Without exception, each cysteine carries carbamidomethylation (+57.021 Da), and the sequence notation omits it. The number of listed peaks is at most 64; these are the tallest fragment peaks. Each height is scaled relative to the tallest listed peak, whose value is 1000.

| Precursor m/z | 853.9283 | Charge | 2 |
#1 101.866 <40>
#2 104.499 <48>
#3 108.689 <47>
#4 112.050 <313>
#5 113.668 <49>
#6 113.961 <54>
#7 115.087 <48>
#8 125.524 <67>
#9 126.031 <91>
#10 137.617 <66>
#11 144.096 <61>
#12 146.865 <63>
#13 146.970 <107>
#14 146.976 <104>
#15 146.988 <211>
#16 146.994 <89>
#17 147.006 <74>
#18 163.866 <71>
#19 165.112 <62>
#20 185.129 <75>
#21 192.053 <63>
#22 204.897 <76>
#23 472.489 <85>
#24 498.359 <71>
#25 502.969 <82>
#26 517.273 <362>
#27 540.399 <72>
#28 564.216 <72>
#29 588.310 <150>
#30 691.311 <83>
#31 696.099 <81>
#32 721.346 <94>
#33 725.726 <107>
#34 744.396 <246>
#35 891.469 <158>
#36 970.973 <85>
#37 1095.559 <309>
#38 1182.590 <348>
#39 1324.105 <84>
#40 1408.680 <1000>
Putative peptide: AINPESGFFGVAPGTSR
Conf.: 0.99
Other candidates: none
Modified residues: none; Formula: C76H115N21O24; Error: -0.2 ppm; Matched intensity: 49%; Cleavages seen: 8 of 16; Observed mass: 1705.842 Da; Residues the ladder does not order: A1-I2, P4-E5, G7-F8, G10-V11, P13-R17
Peaks accounted for:
#1 101.866 <40> unknown
#2 104.499 <48> unknown
#3 108.689 <47> unknown
#4 112.050 <313> unknown
#5 113.668 <49> unknown
#6 113.961 <54> unknown
#7 115.087 <48> unknown
#8 125.524 <67> unknown
#9 126.031 <91> unknown
#10 137.617 <66> unknown
#11 144.096 <61> unknown
#12 146.865 <63> unknown
#13 146.970 <107> unknown
#14 146.976 <104> unknown
#15 146.988 <211> unknown
#16 146.994 <89> unknown
#17 147.006 <74> unknown
#18 163.866 <71> unknown
#19 165.112 <62> unknown
#20 185.129 <75> b_2
#21 192.053 <63> unknown
#22 204.897 <76> unknown
#23 472.489 <85> unknown
#24 498.359 <71> unknown
#25 502.969 <82> unknown
#26 517.273 <362> y_5
#27 540.399 <72> unknown
#28 564.216 <72> unknown
#29 588.310 <150> y_6
#30 691.311 <83> unknown
#31 696.099 <81> unknown
#32 721.346 <94> unknown
#33 725.726 <107> unknown
#34 744.396 <246> y_8
#35 891.469 <158> y_9
#36 970.973 <85> unknown
#37 1095.559 <309> y_11
#38 1182.590 <348> y_12
#39 1324.105 <84> unknown
#40 1408.680 <1000> y_14

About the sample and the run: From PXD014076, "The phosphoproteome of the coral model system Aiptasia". The sample analysed here came from Exaiptasia diaphana. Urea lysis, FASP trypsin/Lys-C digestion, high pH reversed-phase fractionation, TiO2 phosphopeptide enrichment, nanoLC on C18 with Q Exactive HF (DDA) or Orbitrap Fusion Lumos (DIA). Conditions of this sample: material: whole anemones; extract: TiO2 phosphopeptide enrichment after high pH fractionation. Proteins were cut into peptides with trypsin. These are deconvoluted peaks, so an ion of higher charge, the precursor included, can appear at its 1+ m/z.